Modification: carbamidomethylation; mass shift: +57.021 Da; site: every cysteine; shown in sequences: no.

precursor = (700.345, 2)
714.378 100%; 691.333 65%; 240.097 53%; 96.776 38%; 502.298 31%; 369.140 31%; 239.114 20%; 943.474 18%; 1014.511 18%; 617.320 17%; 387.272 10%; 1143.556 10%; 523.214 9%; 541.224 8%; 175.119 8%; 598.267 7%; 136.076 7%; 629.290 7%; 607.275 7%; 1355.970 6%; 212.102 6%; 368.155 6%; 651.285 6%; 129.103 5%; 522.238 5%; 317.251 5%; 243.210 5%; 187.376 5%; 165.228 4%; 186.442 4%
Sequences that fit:
- QQEATQPDDVIR | 99%
Share of listed intensity explained: 76% | Cleavages seen: 8 of 11 | Source protein: Uncharacterized protein YncE (yncE, Q8X9X2) | Observed mass: 1398.675 Da
Identified fragments: 175.119 = y1 | 239.114 = b2-H2O | 240.097 = b2-NH3 | 368.155 = b3-H2O | 369.140 = b3-NH3 | 387.272 = y3 | 502.298 = y4 | 541.224 = b5-NH3 | 617.320 = y5 | 691.333 = p-H2O 2+ | 714.378 = y6 | 943.474 = y8 | 1014.511 = y9 | 1143.556 = y10

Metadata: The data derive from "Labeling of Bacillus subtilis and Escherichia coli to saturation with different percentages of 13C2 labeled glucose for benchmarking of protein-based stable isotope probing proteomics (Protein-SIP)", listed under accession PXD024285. The study covers Escherichia coli and Bacillus subtilis subsp. subtilis 6051-HGW. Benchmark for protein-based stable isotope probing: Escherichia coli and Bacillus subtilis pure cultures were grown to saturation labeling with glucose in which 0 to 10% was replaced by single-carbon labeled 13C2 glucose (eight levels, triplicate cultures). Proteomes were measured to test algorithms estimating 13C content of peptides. Sample details: strain: K12; material: cells; medium: M9 minimal medium with glucose; treatment: glucose-2-13C labeling; dose: 0% 13C2 glucose (natural abundance). Proteins were subjected to digestion with trypsin. Precursors were fragmented using HCD; instrument: Q Exactive Plus.